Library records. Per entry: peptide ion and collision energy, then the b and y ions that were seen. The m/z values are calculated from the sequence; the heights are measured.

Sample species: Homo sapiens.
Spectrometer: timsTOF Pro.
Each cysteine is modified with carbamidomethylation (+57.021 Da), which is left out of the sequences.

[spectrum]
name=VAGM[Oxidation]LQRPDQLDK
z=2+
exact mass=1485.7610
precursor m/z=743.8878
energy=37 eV
228.134   68 (b3);
262.140   63 (y2);
375.170   99 (b4);
375.224   100 (y3);
503.282   83 (y4);
616.312   36 (b6);
715.362   55 (y6);
772.413   95 (b7);
871.463   43 (y7);
984.493   36 (b9);
999.522   52 (y8);
1112.552   71 (b10);
1112.606   35 (y9);
1225.636   29 (b11)

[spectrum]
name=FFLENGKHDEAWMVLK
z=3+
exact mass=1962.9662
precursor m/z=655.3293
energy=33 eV
260.197   19 (y2);
295.144   53 (b2);
359.265   40 (y3);
408.228   12 (b3);
490.306   16 (y4);
537.271   5 (b4);
564.779   39 (y9^2+);
609.283   34 (b10^2+);
628.826   40 (y10^2+);
657.337   9 (y11^2+);
676.385   21 (y5);
708.335   8 (b6);
714.359   35 (y12^2+);
747.422   19 (y6);
778.880   47 (y13^2+);
803.361   21 (b13^2+);
835.422   100 (y14^2+);
836.430   31 (b7);
876.465   20 (y7);
908.956   35 (y15^2+);
909.438   31 (b15^2+);
973.489   11 (b8);
991.492   11 (y8);
1128.551   8 (y9)

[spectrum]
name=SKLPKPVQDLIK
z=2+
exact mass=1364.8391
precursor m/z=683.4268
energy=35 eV
216.134   32 (b2);
260.197   32 (y2);
329.218   89 (b3);
373.281   32 (y3);
426.271   39 (b4);
488.308   21 (y4);
554.366   23 (b5);
616.366   30 (y5);
651.419   13 (b6);
715.435   31 (y6);
750.487   23 (b7);
812.488   94 (y7);
878.546   17 (b8);
940.583   13 (y8);
993.573   25 (b9);
1037.635   100 (y9);
1106.657   15 (b10);
1150.719   22 (y10);
1219.741   20 (b11)

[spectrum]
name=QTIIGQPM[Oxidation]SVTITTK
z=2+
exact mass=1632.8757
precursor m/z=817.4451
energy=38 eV
230.114   58 (b2);
343.198   45 (b3);
349.208   70 (y3);
456.282   100 (b4);
462.292   41 (y4);
513.303   57 (b5);
563.340   61 (y5);
641.362   88 (b6);
662.408   42 (y6);
749.440   51 (y7);
885.450   51 (b8);
896.476   51 (y8);
993.529   94 (y9);
1121.587   44 (y10);
1178.609   77 (y11);
1291.693   20 (y12);
1386.730   34 (b13);
1404.777   32 (y13)

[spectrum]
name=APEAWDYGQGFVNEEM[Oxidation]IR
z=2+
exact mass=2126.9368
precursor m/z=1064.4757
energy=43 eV
298.140   27 (b3);
369.177   79 (b4);
435.238   62 (y3);
555.256   95 (b5);
564.281   53 (y4);
670.283   58 (b6);
693.324   60 (y5);
807.367   81 (y6);
833.346   100 (b7);
890.368   26 (b8);
906.435   63 (y7);
1018.427   27 (b9);
1053.503   52 (y8);
1075.448   13 (b10);
1110.525   50 (y9);
1222.516   71 (b11);
1238.583   59 (y10);
1295.605   57 (y11)

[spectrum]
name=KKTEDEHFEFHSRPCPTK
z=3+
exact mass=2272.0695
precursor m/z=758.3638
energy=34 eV
434.712   69 (b7^2+);
487.287   27 (b4);
565.282   48 (y9^2+);
602.297   100 (y5);
602.314   34 (b5);
703.338   75 (y11^2+);
758.347   93 (b12^2+);
758.398   67 (y6);
771.867   68 (y12^2+);
836.388   75 (y13^2+);
836.397   53 (b13^2+);
845.430   68 (y7);
958.423   62 (y15^2+);
982.489   55 (y8);
1008.947   62 (y16^2+);
1063.989   81 (b17^2+);
1072.995   60 (y17^2+)

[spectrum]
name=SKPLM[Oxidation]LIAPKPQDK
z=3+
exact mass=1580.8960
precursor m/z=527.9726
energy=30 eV
216.134   14 (b2);
262.140   24 (y2);
287.157   10 (b5^2+);
356.703   29 (y6^2+);
390.198   19 (y3);
426.271   9 (b4);
448.764   11 (y8^2+);
484.286   10 (b9^2+);
487.251   100 (y4);
573.307   13 (b5);
578.823   19 (y10^2+);
615.346   10 (y5);
635.365   15 (y11^2+);
683.892   24 (y12^2+);
686.391   15 (b6);
712.399   62 (y6);
783.436   52 (y7);
799.475   6 (b7);
870.512   11 (b8);
896.520   22 (y8);
1009.604   12 (y9);
1156.639   2 (y10);
1269.724   2 (y11)

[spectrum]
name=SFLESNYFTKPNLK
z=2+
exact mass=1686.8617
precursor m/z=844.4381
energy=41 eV
235.108   18 (b2);
260.197   30 (y2);
348.192   32 (b3);
374.240   39 (y3);
471.293   100 (y4);
477.234   24 (b4);
564.266   26 (b5);
599.388   16 (y5);
678.309   9 (b6);
700.435   50 (y6);
841.373   18 (b7);
847.504   25 (y7);
988.441   10 (b8);
1010.567   23 (y8);
1089.489   24 (b9);
1124.610   22 (y9);
1211.642   16 (y10);
1340.684   20 (y11);
1453.769   14 (y12)

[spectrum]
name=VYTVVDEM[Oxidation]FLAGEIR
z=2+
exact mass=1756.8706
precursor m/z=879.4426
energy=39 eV
263.139   31 (b2);
364.187   19 (b3);
463.255   31 (b4);
474.267   100 (y4);
545.304   40 (y5);
562.324   34 (b5);
677.350   33 (b6);
805.457   29 (y7);
806.393   14 (b7);
1081.535   7 (y9);
1196.562   26 (y10)

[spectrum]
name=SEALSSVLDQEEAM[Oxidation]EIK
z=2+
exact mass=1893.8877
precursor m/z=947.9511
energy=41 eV
217.082   36 (b2);
260.197   22 (y2);
288.119   77 (b3);
389.239   38 (y3);
401.203   96 (b4);
488.235   100 (b5);
536.275   67 (y4);
575.267   16 (b6);
607.312   36 (y5);
674.336   64 (b7);
736.355   69 (y6);
787.420   31 (b8);
865.397   66 (y7);
902.447   12 (b9);
993.456   30 (y8);
1030.505   12 (b10);
1108.483   62 (y9);
1159.548   17 (b11);
1221.567   48 (y10);
1288.590   31 (b12);
1320.635   34 (y11);
1359.627   9 (b13);
1407.667   4 (y12);
1494.699   21 (y13);
1506.663   15 (b14);
1607.783   5 (y14);
1635.705   9 (b15)

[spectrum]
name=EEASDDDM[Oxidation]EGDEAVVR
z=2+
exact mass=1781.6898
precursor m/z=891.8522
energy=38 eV
259.092   27 (b2);
274.187   100 (y2);
330.130   86 (b3);
373.256   66 (y3);
417.162   89 (b4);
444.293   54 (y4);
532.189   52 (b5);
573.336   65 (y5);
647.216   67 (b6);
688.362   62 (y6);
745.384   100 (y7);
762.242   37 (b7);
874.427   63 (y8);
909.278   27 (b8);
1021.462   22 (y9);
1038.320   40 (b9);
1136.489   37 (y10);
1251.516   54 (y11);
1366.543   28 (y12);
1453.575   26 (y13);
1524.612   11 (y14);
1608.585   33 (b15)

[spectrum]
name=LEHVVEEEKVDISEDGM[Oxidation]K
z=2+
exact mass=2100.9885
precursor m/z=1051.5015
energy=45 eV
351.170   36 (y3);
380.193   30 (b3);
479.261   33 (b4);
578.330   91 (b5);
682.271   51 (y6);
707.372   60 (b6);
795.355   37 (y7);
836.415   25 (b7);
910.382   11 (y8);
965.457   40 (b8);
1192.621   11 (b10);
1307.648   100 (b11);
1420.732   34 (b12);
1524.673   54 (y13)

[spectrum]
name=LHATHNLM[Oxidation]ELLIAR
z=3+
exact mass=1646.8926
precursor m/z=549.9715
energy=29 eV
251.150   69 (b2);
322.187   54 (b3);
337.672   86 (b6^2+);
394.214   45 (b7^2+);
423.235   28 (b4);
431.247   19 (y7^2+);
467.732   60 (b8^2+);
472.324   80 (y4);
532.253   64 (b9^2+);
560.294   51 (b5);
585.408   46 (y5);
613.340   17 (y10^2+);
674.337   26 (b6);
714.451   7 (y6);
767.912   100 (y13^2+);
787.421   11 (b7);
861.486   18 (y7);
974.570   16 (y8);
1088.613   16 (y9)